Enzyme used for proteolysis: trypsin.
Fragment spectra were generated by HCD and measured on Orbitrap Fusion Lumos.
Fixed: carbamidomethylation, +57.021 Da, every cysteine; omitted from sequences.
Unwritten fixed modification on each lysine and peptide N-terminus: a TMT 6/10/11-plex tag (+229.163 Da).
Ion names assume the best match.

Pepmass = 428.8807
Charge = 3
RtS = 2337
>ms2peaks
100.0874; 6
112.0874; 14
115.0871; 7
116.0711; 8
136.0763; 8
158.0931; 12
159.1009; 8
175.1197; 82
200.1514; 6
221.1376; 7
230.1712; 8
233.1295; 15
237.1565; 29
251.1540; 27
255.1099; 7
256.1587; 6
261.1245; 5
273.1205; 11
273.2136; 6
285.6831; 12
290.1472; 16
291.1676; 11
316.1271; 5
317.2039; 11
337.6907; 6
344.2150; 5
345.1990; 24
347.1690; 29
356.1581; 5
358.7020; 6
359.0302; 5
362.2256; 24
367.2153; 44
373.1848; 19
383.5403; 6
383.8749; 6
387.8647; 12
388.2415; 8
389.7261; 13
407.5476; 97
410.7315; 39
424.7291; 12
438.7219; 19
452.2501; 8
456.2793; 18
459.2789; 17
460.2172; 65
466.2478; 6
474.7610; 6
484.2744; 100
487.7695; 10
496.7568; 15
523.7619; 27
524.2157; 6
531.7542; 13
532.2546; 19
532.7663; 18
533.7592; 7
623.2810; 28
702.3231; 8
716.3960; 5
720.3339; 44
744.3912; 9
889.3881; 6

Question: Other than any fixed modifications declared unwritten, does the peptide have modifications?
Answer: Yes: oxidation on M6.

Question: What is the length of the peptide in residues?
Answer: Its length is 8 residues.

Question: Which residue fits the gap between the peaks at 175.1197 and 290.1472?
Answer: The interval measures 115.0275 and matches aspartate (D), residue mass 115.0269.

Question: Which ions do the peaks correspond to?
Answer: 175.1197 y1 +R; 290.1472 y2 +D; 524.2157 y4 +SM(ox); 345.1990 b1 +D; 251.1540 b2²⁺ +R; 424.7291 b5²⁺ +PYS; 158.0931 y1-NH3; 273.1205 y2-NH3; 373.1848 y3-CH4SO; 460.2172 y4-CH4SO; 623.2810 y5-CH4SO; 720.3339 y6-CH4SO; 484.2744 b2-NH3; 291.1676 b3-NH3²⁺; 744.3912 b4-NH3; 317.2039 a1; 407.5476 parent-CH4SO³⁺; 112.0874 immonium R-NH3; 136.0763 immonium Y; 230.1712 tag ion

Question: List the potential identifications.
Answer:
1. DRPYSM(ox)DR, 0.99

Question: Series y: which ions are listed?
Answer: y1, y2 and y4.

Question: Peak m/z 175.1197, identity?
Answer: Identity of m/z 175.1197: y1 - the last residue (R), charge 1+.

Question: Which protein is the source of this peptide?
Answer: Argininosuccinate synthase (argG, B8FWX2), residues 170 to 177.

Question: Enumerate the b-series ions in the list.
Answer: b1, b2 and b5.